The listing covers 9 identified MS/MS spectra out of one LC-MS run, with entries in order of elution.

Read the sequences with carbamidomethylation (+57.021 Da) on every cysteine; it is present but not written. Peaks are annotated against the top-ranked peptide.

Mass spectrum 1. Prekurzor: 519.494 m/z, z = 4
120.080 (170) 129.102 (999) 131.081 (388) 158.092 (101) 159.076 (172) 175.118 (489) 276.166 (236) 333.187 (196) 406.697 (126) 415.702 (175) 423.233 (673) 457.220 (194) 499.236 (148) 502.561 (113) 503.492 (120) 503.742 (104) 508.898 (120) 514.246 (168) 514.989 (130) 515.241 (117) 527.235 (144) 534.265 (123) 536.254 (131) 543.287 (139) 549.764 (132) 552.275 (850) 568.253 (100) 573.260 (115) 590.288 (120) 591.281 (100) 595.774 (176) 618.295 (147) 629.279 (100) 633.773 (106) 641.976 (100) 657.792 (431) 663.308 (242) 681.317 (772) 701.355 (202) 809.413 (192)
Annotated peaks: 120.080 = Imm-F; 131.081 = a2; 158.092 = y1-NH3; 159.076 = b2; 175.118 = y1; 276.166 = y2; 406.697 = b7-H2O²⁺; 415.702 = b7²⁺; 423.233 = y3; 503.492 = precursor-CH4SO⁴⁺; 503.742 = precursor-CH4SO⁴⁺ isotope; 514.246 = y8²⁺; 514.989 = precursor-H2O⁴⁺; 515.241 = precursor-H2O⁴⁺ isotope; 534.265 = y4-H2O; 543.287 = int. EREK; 549.764 = y9²⁺; 552.275 = y4; 568.253 = b10²⁺; 573.260 = b5; 633.773 = b11²⁺; 663.308 = y16³⁺; 681.317 = y5; 701.355 = b6; 809.413 = y6
Proposed sequence: SAEREKEM[+15.9949]ASMKEEFTR (0.99)
Organism: Homo sapiens
Order not shown by the fragments: E3-E5

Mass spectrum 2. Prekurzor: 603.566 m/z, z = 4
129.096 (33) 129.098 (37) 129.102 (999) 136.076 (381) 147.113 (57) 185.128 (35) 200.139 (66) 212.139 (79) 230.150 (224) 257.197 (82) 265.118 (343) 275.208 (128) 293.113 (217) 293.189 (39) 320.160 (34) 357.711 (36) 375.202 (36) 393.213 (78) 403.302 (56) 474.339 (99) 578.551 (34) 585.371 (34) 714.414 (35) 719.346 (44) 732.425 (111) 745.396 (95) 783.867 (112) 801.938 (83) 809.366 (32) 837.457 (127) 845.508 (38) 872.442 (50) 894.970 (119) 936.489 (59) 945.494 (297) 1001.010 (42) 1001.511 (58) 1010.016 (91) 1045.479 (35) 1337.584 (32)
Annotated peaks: 129.102 = y1-H2O; 136.076 = Imm-Y; 147.113 = y1; 185.128 = int. AI; 200.139 = int. AK; 212.139 = b2-H2O; 230.150 = b2; 257.197 = y2-H2O; 265.118 = int. YE-CO; 275.208 = y2; 293.113 = int. YE; 293.189 = y5-H2O²⁺; 357.711 = y6-H2O²⁺; 375.202 = b3-H2O; 393.213 = b3; 403.302 = y3; 474.339 = y4; 585.371 = y5-H2O; 714.414 = y6-H2O; 719.346 = b12²⁺; 732.425 = y6; 745.396 = y12²⁺; 783.867 = b13²⁺; 801.938 = y13²⁺; 809.366 = b7; 837.457 = y14²⁺; 845.508 = y7; 894.970 = y15²⁺; 936.489 = y16-H2O²⁺; 945.494 = y16²⁺; 1001.010 = y17-H2O²⁺; 1001.511 = y17-H2O²⁺ isotope; 1010.016 = y17²⁺
Proposed sequence: TKYETDAIQ[+0.9840]RTEELEEAKKK (0.99)
Order not shown by the fragments: T1-K2, Q9-E12

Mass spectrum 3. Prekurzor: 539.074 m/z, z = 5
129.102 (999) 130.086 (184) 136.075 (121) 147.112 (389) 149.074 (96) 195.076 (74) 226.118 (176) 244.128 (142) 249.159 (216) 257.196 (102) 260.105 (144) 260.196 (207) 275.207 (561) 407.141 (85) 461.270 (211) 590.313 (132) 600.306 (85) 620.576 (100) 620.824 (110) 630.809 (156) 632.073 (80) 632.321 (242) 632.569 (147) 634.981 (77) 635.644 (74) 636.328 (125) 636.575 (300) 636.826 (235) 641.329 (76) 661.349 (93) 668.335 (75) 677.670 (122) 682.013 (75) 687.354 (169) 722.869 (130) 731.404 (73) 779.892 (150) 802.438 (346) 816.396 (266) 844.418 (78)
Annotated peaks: 129.102 = y1-H2O; 130.086 = y1-NH3; 147.112 = y1; 257.196 = y2-H2O; 260.105 = b2; 275.207 = y2; 407.141 = b3; 461.270 = y4; 590.313 = y5; 630.809 = y11²⁺; 634.981 = b16³⁺; 661.349 = y6; 677.670 = b17³⁺; 682.013 = y18³⁺; 687.354 = y12²⁺; 722.869 = y13²⁺; 779.892 = y14²⁺; 844.418 = y15²⁺
Proposed sequence: MQM[+15.9949]LKLDKENAIDRAEQAEADKK (0.95)
Order not shown by the fragments: M1-Q2, L4-K5, L6-K8, D13-E16, A20-D21

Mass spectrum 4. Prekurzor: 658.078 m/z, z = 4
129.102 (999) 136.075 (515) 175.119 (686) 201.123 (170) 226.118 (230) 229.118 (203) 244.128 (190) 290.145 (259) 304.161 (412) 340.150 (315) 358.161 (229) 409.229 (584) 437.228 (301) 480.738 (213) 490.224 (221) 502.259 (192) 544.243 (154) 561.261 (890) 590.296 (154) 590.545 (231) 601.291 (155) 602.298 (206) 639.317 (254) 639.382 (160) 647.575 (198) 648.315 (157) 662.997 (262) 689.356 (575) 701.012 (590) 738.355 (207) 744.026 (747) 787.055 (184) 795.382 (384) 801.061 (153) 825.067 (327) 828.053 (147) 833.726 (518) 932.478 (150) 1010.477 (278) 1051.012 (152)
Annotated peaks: 129.102 = a1; 175.119 = y1; 201.123 = int. LD-CO; 229.118 = int. LD; 244.128 = a2; 290.145 = y2; 409.229 = y7²⁺; 490.224 = y4; 502.259 = y9²⁺; 561.261 = y5; 590.296 = y21⁴⁺; 590.545 = y21⁴⁺ isotope; 602.298 = y11²⁺; 639.317 = y17³⁺; 662.997 = y18³⁺; 689.356 = y6; 701.012 = y19³⁺; 744.026 = y20³⁺; 825.067 = y22³⁺; 932.478 = y8; 1051.012 = y19²⁺
Proposed sequence: [+43.0058]-LDKENALDRAEQAEADKKAAEDR (0.98)
Organism: Homo sapiens
Order not shown by the fragments: L7-Q12, A13-E14, A20-E21

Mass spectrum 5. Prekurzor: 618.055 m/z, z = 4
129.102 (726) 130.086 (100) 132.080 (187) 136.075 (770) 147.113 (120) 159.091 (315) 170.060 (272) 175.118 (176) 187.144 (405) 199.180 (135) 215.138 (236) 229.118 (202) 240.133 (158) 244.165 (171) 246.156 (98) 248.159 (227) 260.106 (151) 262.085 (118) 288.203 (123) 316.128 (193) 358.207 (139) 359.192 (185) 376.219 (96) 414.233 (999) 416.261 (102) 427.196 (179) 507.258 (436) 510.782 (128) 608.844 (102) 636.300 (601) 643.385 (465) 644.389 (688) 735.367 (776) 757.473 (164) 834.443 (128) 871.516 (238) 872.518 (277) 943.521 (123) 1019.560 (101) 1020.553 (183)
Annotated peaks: 129.102 = y1-H2O; 130.086 = y1-NH3; 136.075 = Imm-Y; 147.113 = y1; 159.091 = Imm-W; 248.159 = y2; 316.128 = b2; 358.207 = y3-H2O; 359.192 = y3-NH3; 376.219 = y3; 427.196 = b3-NH3; 507.258 = y4; 636.300 = y5; 735.367 = y6; 834.443 = y7
Proposed sequence: WEKPESDGGSKITGYVVEMQTK (0.90)
Organism: Homo sapiens
Order not shown by the fragments: W1-E2, K3-Y15

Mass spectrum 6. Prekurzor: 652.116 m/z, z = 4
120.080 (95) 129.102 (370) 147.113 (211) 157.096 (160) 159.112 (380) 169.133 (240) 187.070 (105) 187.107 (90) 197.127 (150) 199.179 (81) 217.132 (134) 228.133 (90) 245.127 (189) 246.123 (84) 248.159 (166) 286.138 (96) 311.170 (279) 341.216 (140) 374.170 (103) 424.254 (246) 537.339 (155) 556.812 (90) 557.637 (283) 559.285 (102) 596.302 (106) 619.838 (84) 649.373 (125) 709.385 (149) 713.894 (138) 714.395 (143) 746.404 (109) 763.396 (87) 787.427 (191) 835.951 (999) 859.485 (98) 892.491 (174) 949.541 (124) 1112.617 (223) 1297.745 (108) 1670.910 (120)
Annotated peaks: 120.080 = Imm-F; 129.102 = a2; 147.113 = y1; 157.096 = b2; 169.133 = int. PV-CO; 187.070 = int. GE; 197.127 = int. PV; 217.132 = int. PF-CO; 228.133 = int. NL; 245.127 = int. PF; 248.159 = y2; 286.138 = b3; 311.170 = int. PVN; 341.216 = int. NLL; 374.170 = int. PFQ[+0.9840]; 424.254 = int. PVNL; 537.339 = int. PVNLL; 556.812 = y9²⁺; 557.637 = y14³⁺; 559.285 = int. PFQ[+0.9840]GK; 596.302 = b6; 649.373 = y11²⁺; 709.385 = b7; 713.894 = y12²⁺; 714.395 = y12²⁺ isotope; 787.427 = y13²⁺; 835.951 = y14²⁺; 892.491 = y15²⁺; 1112.617 = y9; 1297.745 = y11; 1670.910 = y14
Proposed sequence: VGEPVNLLIPFQ[+0.9840]GKPRPQVTWTK (0.99)
Organism: Homo sapiens
Order not shown by the fragments: V1-G2, P4-N6, G13-K14, P15-W21

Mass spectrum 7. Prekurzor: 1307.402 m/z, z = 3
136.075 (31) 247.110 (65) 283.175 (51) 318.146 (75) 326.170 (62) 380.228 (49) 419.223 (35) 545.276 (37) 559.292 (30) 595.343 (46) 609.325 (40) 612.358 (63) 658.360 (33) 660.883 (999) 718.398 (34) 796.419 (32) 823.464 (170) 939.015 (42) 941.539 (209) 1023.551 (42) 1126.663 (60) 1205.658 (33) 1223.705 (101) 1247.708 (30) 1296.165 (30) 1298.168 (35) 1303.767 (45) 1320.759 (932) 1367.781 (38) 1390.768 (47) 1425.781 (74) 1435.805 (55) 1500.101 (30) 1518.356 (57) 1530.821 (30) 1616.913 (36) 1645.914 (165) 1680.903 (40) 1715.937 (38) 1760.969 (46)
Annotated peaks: 247.110 = b2; 283.175 = int. GKP; 318.146 = b3; 326.170 = int. EPV; 380.228 = int. PPGK; 545.276 = b5; 595.343 = int. PVVALD; 609.325 = int. PSEPVV; 612.358 = y11²⁺; 658.360 = b6; 660.883 = y12²⁺; 718.398 = y13²⁺; 823.464 = y15²⁺; 939.015 = b19²⁺; 941.539 = y8; 1126.663 = y10; 1223.705 = y11; 1303.767 = b14-CH4SO; 1320.759 = y12; 1367.781 = b14; 1425.781 = y27²⁺; 1435.805 = y13; 1518.356 = y29²⁺; 1645.914 = y15; 1680.903 = b17; 1760.969 = y16
Proposed sequence: VM[+15.9949]AINLAGVGKPSLPSEPVVALDPIDPPGKPEVINITR (0.90)
Organism: Homo sapiens
Order not shown by the fragments: V1-M2, I4-N5, A7-V9, G10-K11, P12-L14, P15-E17, P18-V19, V20-L22, P24-I25, G29-K30, P31-R38

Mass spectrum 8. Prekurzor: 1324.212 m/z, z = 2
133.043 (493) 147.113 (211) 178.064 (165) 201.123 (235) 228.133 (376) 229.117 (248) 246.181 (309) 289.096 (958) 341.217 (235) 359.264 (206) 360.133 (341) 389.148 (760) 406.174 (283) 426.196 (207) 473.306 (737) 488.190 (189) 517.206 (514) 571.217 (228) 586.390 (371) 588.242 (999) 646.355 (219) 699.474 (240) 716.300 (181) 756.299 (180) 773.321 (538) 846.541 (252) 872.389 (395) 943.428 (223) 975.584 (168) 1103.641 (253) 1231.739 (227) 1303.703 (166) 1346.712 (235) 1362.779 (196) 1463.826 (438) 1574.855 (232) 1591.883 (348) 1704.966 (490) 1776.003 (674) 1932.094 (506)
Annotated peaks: 133.043 = Imm-C(cam); 147.113 = y1; 201.123 = a2; 228.133 = int. IN; 229.117 = b2; 246.181 = y2; 289.096 = int. CQ; 341.217 = int. LIN; 359.264 = y3; 360.133 = int. CQA; 389.148 = b3; 473.306 = y4; 488.190 = int. CQAQ; 517.206 = b4; 571.217 = b5-NH3; 586.390 = y5; 588.242 = b5; 699.474 = y6; 716.300 = b6; 756.299 = b7-NH3; 773.321 = b7; 846.541 = y7; 872.389 = b8; 943.428 = b9; 975.584 = y8; 1103.641 = y9; 1231.739 = y10; 1362.779 = y11; 1463.826 = y12; 1574.855 = y13-NH3; 1591.883 = y13; 1704.966 = y14; 1776.003 = y15; 1932.094 = y17
Proposed sequence: DLCQAQGVALQTMKQEFLINLVK (0.99)
Organism: Homo sapiens
Order not shown by the fragments: D1-L2

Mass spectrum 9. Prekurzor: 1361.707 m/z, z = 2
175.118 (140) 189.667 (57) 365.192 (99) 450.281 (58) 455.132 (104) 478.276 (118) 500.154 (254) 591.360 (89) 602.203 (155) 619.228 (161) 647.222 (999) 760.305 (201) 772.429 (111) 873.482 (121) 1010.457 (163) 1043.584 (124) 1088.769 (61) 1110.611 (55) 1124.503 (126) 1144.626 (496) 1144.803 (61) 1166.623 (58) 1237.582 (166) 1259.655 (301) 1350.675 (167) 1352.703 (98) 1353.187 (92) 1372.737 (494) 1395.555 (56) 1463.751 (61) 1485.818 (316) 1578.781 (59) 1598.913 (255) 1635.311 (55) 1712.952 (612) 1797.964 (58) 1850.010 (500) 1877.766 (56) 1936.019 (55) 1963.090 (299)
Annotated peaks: 175.118 = y1; 365.192 = int. LHN; 478.276 = int. LLHN; 500.154 = b4; 619.228 = a5; 647.222 = b5; 760.305 = b6; 772.429 = y6; 873.482 = y7; 1010.457 = b8; 1043.584 = y9; 1124.503 = b9; 1144.626 = y10; 1237.582 = b10; 1259.655 = y11; 1350.675 = b11; 1352.703 = precursor-H2O²⁺; 1353.187 = precursor-NH3²⁺; 1372.737 = y12; 1463.751 = b12; 1485.818 = y13; 1578.781 = b13; 1598.913 = y14; 1712.952 = y15; 1850.010 = y16; 1963.090 = y17
Proposed sequence: [-17.0265]-QCNNFLLHNLILDTGITQQLVER (0.99)
Organism: Homo sapiens
Order not shown by the fragments: Q1-N4, G15-I16, Q18-E22

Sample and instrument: Sampled organism(s): Homo sapiens. Conditions of this sample: clinical group: histologically normal; time: fetal; material: heart; extract: basic reversed-phase peptide fractionation; method: basic reversed-phase fractionation, LTQ Orbitrap Elite; fraction: 16. The proteins were cleaved with trypsin. The method of fragmentation was HCD.